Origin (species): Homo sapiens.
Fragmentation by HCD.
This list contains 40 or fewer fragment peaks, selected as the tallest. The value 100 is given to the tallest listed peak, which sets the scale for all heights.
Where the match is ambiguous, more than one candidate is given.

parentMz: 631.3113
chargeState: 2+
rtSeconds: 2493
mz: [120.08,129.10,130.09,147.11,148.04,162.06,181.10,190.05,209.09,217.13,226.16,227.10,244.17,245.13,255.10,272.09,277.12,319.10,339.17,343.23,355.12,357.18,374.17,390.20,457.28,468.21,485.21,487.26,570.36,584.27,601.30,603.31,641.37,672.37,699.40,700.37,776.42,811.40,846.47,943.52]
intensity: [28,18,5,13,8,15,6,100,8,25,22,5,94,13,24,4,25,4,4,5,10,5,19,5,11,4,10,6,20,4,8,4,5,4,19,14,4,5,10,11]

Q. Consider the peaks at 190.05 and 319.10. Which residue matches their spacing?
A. gap=129.05; residue=glutamate (E); residue mass=129.04

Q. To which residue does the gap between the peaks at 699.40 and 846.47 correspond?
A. The gap equals 147.07 and corresponds to phenylalanine (F), which has a residue mass of 147.07.

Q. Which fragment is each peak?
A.
147.11: y1
244.17: y2
343.23: y3
457.28: y4
570.36: y5
699.40: y6
846.47: y7
943.52: y8
190.05: b1
319.10: b2
129.10: y1-H2O
130.09: y1-NH3
226.16: y2-H2O
255.10: b2-CH4SO
162.06: a1
209.09: int(EP-H2O)
217.13: int(PF-CO)
227.10: int(EP)
245.13: int(PF)
277.12: int(FE)
339.17: int(EIN-H2O)
357.18: int(EIN)
374.17: int(EPF)
390.20: int(FEI)
487.26: int(PFEI)
601.30: int(PFEIN)
700.37: int(PFEINV)
120.08: imm F

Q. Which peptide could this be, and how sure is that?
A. {"[Acetyl]-M[Oxidation]EPFEINVPK": 0.99}

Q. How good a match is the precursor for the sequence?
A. The theoretical m/z is 631.3103, which gives an error of +1.6 ppm.

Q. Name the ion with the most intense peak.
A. Ion b1 is the peak at m/z 190.05: the first residue (M), charge 1+.

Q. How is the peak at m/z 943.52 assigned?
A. The identity of the m/z 943.52 peak is y8: the last 8 residues (PFEINVPK), charge 1+.